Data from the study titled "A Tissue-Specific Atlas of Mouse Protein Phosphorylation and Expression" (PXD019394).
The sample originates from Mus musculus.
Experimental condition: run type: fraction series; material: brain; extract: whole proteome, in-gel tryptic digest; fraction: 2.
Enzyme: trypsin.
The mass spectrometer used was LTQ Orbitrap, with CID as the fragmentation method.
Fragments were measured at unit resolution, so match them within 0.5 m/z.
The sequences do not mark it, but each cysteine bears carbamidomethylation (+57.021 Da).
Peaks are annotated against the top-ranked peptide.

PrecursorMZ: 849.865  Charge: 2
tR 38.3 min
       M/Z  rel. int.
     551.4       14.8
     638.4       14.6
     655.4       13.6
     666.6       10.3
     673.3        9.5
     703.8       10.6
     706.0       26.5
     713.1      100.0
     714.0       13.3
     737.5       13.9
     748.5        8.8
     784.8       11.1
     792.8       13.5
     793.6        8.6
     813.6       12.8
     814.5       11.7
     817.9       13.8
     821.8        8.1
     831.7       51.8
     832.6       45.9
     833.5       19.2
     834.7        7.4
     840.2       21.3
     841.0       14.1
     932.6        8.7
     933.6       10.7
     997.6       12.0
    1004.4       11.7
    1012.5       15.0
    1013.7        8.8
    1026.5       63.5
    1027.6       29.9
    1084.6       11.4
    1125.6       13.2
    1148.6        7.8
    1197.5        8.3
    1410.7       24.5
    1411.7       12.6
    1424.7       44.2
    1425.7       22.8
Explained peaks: -
What it could be: unassigned